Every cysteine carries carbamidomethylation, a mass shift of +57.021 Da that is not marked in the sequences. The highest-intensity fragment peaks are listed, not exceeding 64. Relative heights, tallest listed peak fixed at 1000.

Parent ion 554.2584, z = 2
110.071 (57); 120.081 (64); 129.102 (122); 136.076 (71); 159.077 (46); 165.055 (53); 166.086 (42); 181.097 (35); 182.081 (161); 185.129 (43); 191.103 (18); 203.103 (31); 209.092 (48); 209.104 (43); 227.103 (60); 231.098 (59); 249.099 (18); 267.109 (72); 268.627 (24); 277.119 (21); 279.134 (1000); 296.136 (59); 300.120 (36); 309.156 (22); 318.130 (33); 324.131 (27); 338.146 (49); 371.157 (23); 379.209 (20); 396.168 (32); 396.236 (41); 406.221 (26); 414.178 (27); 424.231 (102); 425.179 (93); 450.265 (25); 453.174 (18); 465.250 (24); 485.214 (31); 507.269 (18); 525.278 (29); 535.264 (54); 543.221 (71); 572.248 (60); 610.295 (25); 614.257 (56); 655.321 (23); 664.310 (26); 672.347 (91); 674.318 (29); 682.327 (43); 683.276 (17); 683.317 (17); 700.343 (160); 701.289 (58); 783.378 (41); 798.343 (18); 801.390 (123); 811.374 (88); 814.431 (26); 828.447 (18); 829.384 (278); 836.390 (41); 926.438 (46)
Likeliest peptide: KSAHEFEPY
Probability correct: 99%
Modifications: none | Monoisotopic mass: 1106.5033 Da | Mass error: -0.9 ppm | Share of listed intensity explained: 74% | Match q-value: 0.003 | Protein match: Pyr_redox_2 domain-containing protein (wah-1, Q9U229) | Precursor neutral mass: 1106.502 Da | Termini: one end was not made by the enzyme | Stretches of unproven order: K1-H4, E5-F6
Fragment matches: 182.081 = y1; 279.134 = y2; 424.231 = b4; 700.343 = b6; 829.384 = b7; 926.438 = b8; 406.221 = b4-H2O; 535.264 = b5-H2O; 268.627 = b5-NH3^2+; 682.327 = b6-H2O; 683.317 = b6-NH3; 811.374 = b7-H2O; 396.236 = a4; 672.347 = a6; 801.390 = a7; 159.077 = int(SA); 209.092 = int(EP-H2O); 209.104 = int(AH); 227.103 = int(EP); 249.099 = int(HE-H2O); 267.109 = int(HE); 277.119 = int(EF); 296.136 = int(SAH); 338.146 = int(AHE); 396.168 = int(HEF-H2O); 414.178 = int(HEF); 425.179 = int(SAHE); 485.214 = int(AHEF); 543.221 = int(HEFE); 110.071 = immonium H; 120.081 = immonium F; 136.076 = immonium Y

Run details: Organism(s): Caenorhabditis elegans. Sample details: strain: syp-4::ha(ie29); gfp::cosa-1(meIs8); genotype: HA-tagged SYP-4, GFP-tagged COSA-1; material: meiotic nuclei from germline; time: young adult (48 hours after L1); medium: peptone-enriched nematode growth medium with E. coli OP50; treatment: bait: anti-HA antibody (SYP-4::HA); extract: anti-HA immunoprecipitation, in-gel digestion. The digestion used chymotrypsin.